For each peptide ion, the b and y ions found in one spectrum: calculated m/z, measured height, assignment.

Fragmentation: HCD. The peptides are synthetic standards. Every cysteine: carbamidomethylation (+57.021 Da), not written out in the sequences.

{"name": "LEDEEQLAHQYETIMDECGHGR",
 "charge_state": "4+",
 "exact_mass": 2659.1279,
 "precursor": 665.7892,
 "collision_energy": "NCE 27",
 "ions": {"175.12": [3, "y1"], "232.14": [4, "y2"], "243.13": [41, "b2"], "293.63": [2, "y5^2"], "358.15": [12, "y6^2"], "358.16": [12, "b3"], "369.20": [2, "y3"], "415.66": [6, "y7^2"], "426.22": [8, "y4"], "481.18": [14, "y8^2"], "537.73": [3, "y9^2"], "578.24": [3, "y14^3"], "586.25": [9, "y5"], "588.25": [9, "y10^2"], "601.92": [5, "y15^3"], "639.62": [5, "y16^3"], "652.77": [4, "y11^2"], "682.30": [6, "y17^3"], "725.32": [13, "y18^3"], "734.30": [5, "y12^2"], "768.33": [10, "y19^3"], "793.85": [4, "b13^2"], "806.67": [100, "y20^3"], "830.32": [24, "y7"], "849.69": [35, "y21^3"], "866.86": [7, "y14^2"], "902.38": [6, "y15^2"], "958.92": [6, "y16^2"], "961.36": [33, "y8"], "1022.95": [5, "y17^2"], "1074.45": [5, "y9"], "1087.47": [3, "y18^2"], "1175.49": [4, "y10"]}}

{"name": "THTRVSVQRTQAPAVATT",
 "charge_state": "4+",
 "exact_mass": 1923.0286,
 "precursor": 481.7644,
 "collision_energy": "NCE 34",
 "ions": {"120.07": [32, "y1"], "221.11": [9, "y2"], "239.11": [8, "b2"], "248.63": [1, "b4^2"], "340.16": [1, "b3"], "341.69": [1, "b6^2"], "391.22": [1, "y4"], "391.22": [1, "b7^2"], "432.24": [6, "b11^3"], "455.25": [1, "b8^2"], "455.92": [18, "b12^3"], "462.26": [1, "y5"], "488.27": [6, "b13^3"], "496.26": [1, "b4"], "511.95": [13, "b14^3"], "533.30": [2, "b9^2"], "544.97": [1, "b15^3"], "583.82": [1, "b10^2"], "647.85": [6, "b11^2"], "683.37": [44, "b12^2"], "731.90": [4, "b13^2"], "758.40": [6, "y8"], "767.42": [100, "b14^2"], "781.43": [2, "b7"], "816.95": [31, "b15^2"], "852.47": [9, "b16^2"]}}

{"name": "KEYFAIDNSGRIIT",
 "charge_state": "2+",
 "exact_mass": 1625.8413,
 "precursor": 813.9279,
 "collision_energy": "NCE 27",
 "ions": {"120.07": [1, "y1"], "233.15": [3, "y2"], "258.14": [20, "b2"], "421.21": [27, "b3"], "502.33": [2, "y4"], "559.36": [9, "y5"], "568.28": [20, "b4"], "639.31": [23, "b5"], "641.31": [26, "b11^2"], "646.39": [11, "y6"], "685.36": [1, "y12^2"], "697.86": [46, "b12^2"], "752.40": [24, "b6"], "754.40": [100, "b13^2"], "760.43": [47, "y7"], "867.42": [17, "b7"], "875.46": [67, "y8"], "981.47": [2, "b8"], "988.54": [47, "y9"], "1059.58": [60, "y10"], "1068.50": [2, "b9"], "1206.65": [38, "y11"], "1281.62": [2, "b11"], "1369.71": [46, "y12"], "1394.71": [2, "b12"], "1498.75": [25, "y13"]}}

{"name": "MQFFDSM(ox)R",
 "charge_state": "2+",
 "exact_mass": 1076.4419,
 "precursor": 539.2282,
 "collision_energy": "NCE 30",
 "ions": {"175.12": [8, "y1"], "260.11": [67, "b2"], "322.15": [1, "y2"], "336.14": [5, "y5^2"], "407.17": [11, "b3"], "409.19": [17, "y3"], "409.68": [1, "y6^2"], "473.71": [1, "y7^2"], "524.21": [24, "y4"], "671.28": [40, "y5"], "818.35": [100, "y6"], "946.41": [8, "y7"]}}

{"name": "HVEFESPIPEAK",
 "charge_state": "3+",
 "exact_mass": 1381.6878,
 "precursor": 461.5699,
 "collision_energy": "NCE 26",
 "ions": {"147.11": [2, "y1"], "218.15": [18, "y2"], "222.63": [7, "y4^2"], "237.13": [10, "b2"], "279.17": [1, "y5^2"], "321.65": [2, "b5^2"], "327.69": [21, "y6^2"], "347.19": [2, "y3"], "365.16": [6, "b6^2"], "366.18": [9, "b3"], "371.21": [7, "y7^2"], "413.69": [2, "b7^2"], "444.25": [100, "y4"], "470.23": [1, "b8^2"], "513.25": [24, "b4"], "557.33": [7, "y5"], "642.29": [35, "b5"], "654.38": [34, "y6"], "729.32": [26, "b6"], "741.41": [9, "y7"], "826.37": [1, "b7"], "870.46": [1, "y8"], "939.46": [1, "b8"]}}

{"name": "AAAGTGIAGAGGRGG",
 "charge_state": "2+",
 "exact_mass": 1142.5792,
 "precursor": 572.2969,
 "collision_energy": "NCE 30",
 "ions": {"143.08": [20, "b2"], "214.12": [9, "b3"], "271.14": [7, "b4"], "289.16": [1, "y3"], "301.65": [1, "y8^2"], "346.18": [3, "y4"], "372.19": [5, "b5"], "386.71": [1, "y10^2"], "403.20": [18, "y5"], "429.21": [7, "b6"], "437.23": [2, "y11^2"], "465.74": [2, "y12^2"], "474.24": [10, "y6"], "501.26": [5, "y13^2"], "506.27": [3, "b13^2"], "531.26": [68, "y7"], "536.78": [2, "y14^2"], "542.29": [7, "b7"], "602.30": [100, "y8"], "613.33": [3, "b8"], "670.35": [1, "b9"], "715.38": [17, "y9"], "741.39": [1, "b10"], "772.41": [46, "y10"], "798.41": [1, "b11"], "855.43": [1, "b12"], "873.45": [13, "y11"], "930.48": [17, "y12"], "1001.51": [9, "y13"], "1072.55": [1, "y14"]}}

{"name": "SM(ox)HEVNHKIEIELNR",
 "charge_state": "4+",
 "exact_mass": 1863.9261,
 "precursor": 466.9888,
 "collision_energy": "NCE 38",
 "ions": {"175.12": [42, "y1"], "201.63": [2, "y3^2"], "235.07": [8, "b2"], "251.09": [1, "b4^2"], "289.16": [49, "y2"], "372.13": [7, "b3"], "402.25": [100, "y3"], "426.18": [4, "b7^2"], "490.22": [10, "b8^2"], "501.18": [14, "b4"], "507.80": [1, "y8^2"], "531.29": [75, "y4"], "546.77": [6, "b9^2"], "576.33": [4, "y9^2"], "600.24": [7, "b5"], "611.29": [6, "b10^2"], "633.35": [3, "y10^2"], "644.37": [16, "y5"], "667.83": [2, "b11^2"], "714.29": [5, "b6"], "747.41": [1, "y12^2"], "773.42": [11, "y6"], "886.50": [13, "y7"], "1014.59": [4, "y8"]}}

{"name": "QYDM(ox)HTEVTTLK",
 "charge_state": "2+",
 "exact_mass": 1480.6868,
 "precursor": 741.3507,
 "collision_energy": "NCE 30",
 "ions": {"147.11": [100, "y1"], "260.20": [56, "y2"], "292.13": [10, "b2"], "361.24": [50, "y3"], "407.16": [7, "b3"], "462.29": [57, "y4"], "464.76": [11, "y8^2"], "538.28": [26, "y9^2"], "561.36": [30, "y5"], "595.79": [41, "y10^2"], "677.32": [24, "y11^2"], "690.40": [36, "y6"], "791.45": [78, "y7"], "928.51": [52, "y8"], "1190.57": [30, "y10"]}}

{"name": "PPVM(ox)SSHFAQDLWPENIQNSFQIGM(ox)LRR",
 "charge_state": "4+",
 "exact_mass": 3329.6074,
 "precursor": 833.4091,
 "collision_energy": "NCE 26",
 "ions": {"175.12": [3, "y1"], "195.11": [1, "b2"], "294.18": [1, "b3"], "376.67": [13, "b7^2"], "441.22": [1, "b4"], "450.21": [16, "b8^2"], "485.73": [21, "b9^2"], "549.76": [18, "b10^2"], "562.31": [1, "y9^2"], "606.98": [24, "y15^3"], "607.27": [100, "b11^2"], "615.28": [3, "b6"], "619.33": [2, "y10^2"], "663.81": [63, "b12^2"], "669.01": [7, "y16^3"], "683.36": [3, "y11^2"], "739.90": [2, "y12^2"], "745.04": [1, "y18^3"], "752.34": [12, "b7"], "756.85": [19, "b13^2"], "787.73": [1, "y19^3"], "796.92": [6, "y13^2"], "805.38": [2, "b14^2"], "811.41": [1, "y20^3"], "860.43": [1, "y21^3"], "861.44": [4, "y14^2"], "899.41": [3, "b8"], "909.97": [96, "y15^2"], "970.45": [4, "b9"], "1003.01": [22, "y16^2"], "1059.55": [7, "y17^2"], "1078.53": [1, "y27^3"], "1117.06": [8, "y18^2"], "1181.09": [5, "y19^2"], "1213.53": [1, "b11"], "1216.61": [3, "y20^2"], "1326.61": [3, "b12"], "1512.69": [2, "b13"]}}

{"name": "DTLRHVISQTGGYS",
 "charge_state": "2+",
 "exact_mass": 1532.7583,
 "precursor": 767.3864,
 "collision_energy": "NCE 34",
 "ions": {"106.05": [19, "y1"], "217.08": [22, "b2"], "269.11": [31, "y2"], "418.24": [19, "b7^2"], "461.76": [20, "b8^2"], "484.20": [9, "y5"], "486.27": [33, "b4"], "525.79": [27, "b9^2"], "576.31": [13, "b10^2"], "604.82": [17, "b11^2"], "623.33": [42, "b5"], "633.33": [39, "b12^2"], "722.39": [79, "b6"], "835.48": [100, "b7"], "922.51": [23, "b8"], "1050.57": [25, "b9"], "1265.66": [15, "b12"]}}

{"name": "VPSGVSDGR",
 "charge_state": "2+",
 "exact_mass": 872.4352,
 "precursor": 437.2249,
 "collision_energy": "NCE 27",
 "ions": {"175.12": [1, "y1"], "197.13": [6, "b2"], "232.14": [10, "y2"], "267.14": [1, "y5^2"], "284.16": [1, "b3"], "295.65": [1, "y6^2"], "339.16": [1, "y7^2"], "341.18": [3, "b4"], "347.17": [1, "y3"], "387.69": [100, "y8^2"], "434.20": [8, "y4"], "440.25": [1, "b5"], "527.28": [1, "b6"], "533.27": [2, "y5"], "590.29": [11, "y6"], "642.31": [2, "b7"], "677.32": [31, "y7"], "774.37": [9, "y8"]}}

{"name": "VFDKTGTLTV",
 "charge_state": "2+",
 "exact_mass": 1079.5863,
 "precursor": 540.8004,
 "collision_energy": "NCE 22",
 "ions": {"118.09": [21, "y1"], "219.13": [53, "y2"], "247.14": [65, "b2"], "332.22": [5, "y3"], "362.17": [10, "b3"], "375.20": [1, "b7^2"], "417.73": [4, "y8^2"], "431.74": [9, "b8^2"], "433.27": [1, "y4"], "482.26": [68, "b9^2"], "490.27": [5, "b4"], "491.27": [12, "y9^2"], "591.33": [7, "y6"], "648.34": [3, "b6"], "719.43": [9, "y7"], "749.38": [8, "b7"], "834.46": [100, "y8"], "862.47": [51, "b8"], "963.51": [21, "b9"], "981.53": [26, "y9"]}}